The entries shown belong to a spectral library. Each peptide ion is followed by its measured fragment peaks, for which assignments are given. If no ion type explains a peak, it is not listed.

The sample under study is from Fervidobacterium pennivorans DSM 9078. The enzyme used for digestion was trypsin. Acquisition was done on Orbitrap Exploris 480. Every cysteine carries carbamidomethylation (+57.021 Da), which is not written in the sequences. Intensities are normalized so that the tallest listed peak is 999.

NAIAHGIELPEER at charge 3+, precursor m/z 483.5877
- 158.092|413 (a2)
- 159.094|51 (a2 13C)
- 175.119|225 (y1)
- 186.087|141 (b2)
- 265.632|457 (y4 2+)
- 299.172|49 (b3)
- 304.161|306 (y2)
- 308.170|78 (internal HGI)
- 322.187|63 (internal IAH)
- 379.210|66 (internal IAHG)
- 433.202|156 (y3)
- 437.214|74 (internal HGIE)
- 513.231|93 (y4-NH3)
- 530.256|999 (y4)
- 540.278|194 (y9 2+)
- 564.290|58 (b6)
- 643.335|177 (y5)
- 772.373|283 (y6)
- 789.397|74 (b8-NH3)
- 806.411|134 (b8)
- 885.464|79 (y7)
- 942.487|363 (y8)
Certainty: 0.99

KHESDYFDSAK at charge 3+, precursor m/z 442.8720
- 120.081|947 (imm(F))
- 129.103|644 (y1-H2O)
- 130.087|265 (y1-NH3)
- 136.076|999 (imm(Y))
- 147.113|575 (y1)
- 185.057|48 (internal SD-H2O)
- 200.140|78 (y2-H2O)
- 201.124|58 (y2-NH3)
- 203.067|90 (internal SD)
- 218.151|186 (y2)
- 235.110|40 (internal FD-CO)
- 239.115|150 (internal HE-CO)
- 249.099|66 (internal HE-H2O)
- 249.135|81 (b2-NH3)
- 263.104|63 (internal FD)
- 266.162|94 (b2)
- 267.109|232 (internal HE)
- 290.129|69 (b5-H2O 2+)
- 299.135|157 (b5 2+)
- 305.183|333 (y3)
- 380.669|43 (b6 2+)
- 402.199|39 (y4-H2O)
- 420.210|488 (y4)
- 469.167|124 (internal HESD)
- 567.279|364 (y5)
- 579.259|57 (b5-H2O)
- 580.237|81 (b5-NH3)
- 597.263|192 (b5)
- 730.343|91 (y6)
- 742.321|52 (b6-H2O)
- 743.308|49 (b6-NH3)
- 760.330|143 (b6)
Certainty: 0.99

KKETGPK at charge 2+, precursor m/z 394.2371
- 129.102|999 (y1-H2O)
- 130.086|330 (y1-NH3)
- 147.113|331 (y1)
- 226.154|30 (y2-H2O)
- 240.171|22 (b2-NH3)
- 244.165|70 (y2)
- 283.175|18 (y3-H2O)
- 301.187|73 (y3)
- 321.678|33 (y6-NH3 2+)
- 385.722|590 (prec-NH3 2+)
- 402.234|147 (y4)
- 416.211|19 (internal KETG)
- 513.269|73 (y5-H2O)
- 531.276|293 (y5)
- 544.312|61 (b5)
- 659.367|748 (y6)
Certainty: 0.99

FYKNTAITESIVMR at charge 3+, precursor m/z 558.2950
- 120.081|999 (imm(F))
- 136.076|781 (imm(Y))
- 173.128|72 (internal SI-CO)
- 175.119|283 (y1)
- 187.144|69 (internal IT-CO)
- 201.123|100 (internal SI)
- 203.102|107 (internal TE-CO)
- 215.138|65 (internal IT)
- 216.098|70 (internal NT)
- 231.096|118 (internal TE)
- 283.144|302 (a2)
- 289.134|75 (y2-NH3)
- 306.162|100 (y2)
- 311.138|56 (b2)
- 405.228|260 (y3)
- 415.231|66 (internal KNTA)
- 518.312|159 (y4)
- 605.342|526 (y5)
- 654.327|96 (b5)
- 707.351|63 (b6-H2O)
- 716.377|63 (y6-H2O)
- 725.357|180 (b6)
- 734.385|315 (y6)
- 817.425|57 (y7-H2O)
- 835.432|514 (y7)
- 838.442|88 (b7)
- 948.518|100 (y8)
Certainty: 0.99

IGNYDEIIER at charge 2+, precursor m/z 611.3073
- 136.076|999 (imm(Y))
- 143.118|101 (a2)
- 171.113|106 (b2)
- 175.119|151 (y1)
- 285.155|43 (b3)
- 417.246|56 (y3)
- 659.373|74 (y5)
- 774.398|153 (y6)
- 937.457|93 (y7)
- 1051.502|61 (y8)
- 1091.501|53 (y9-NH3)
- 1108.524|215 (y9)
Certainty: 0.99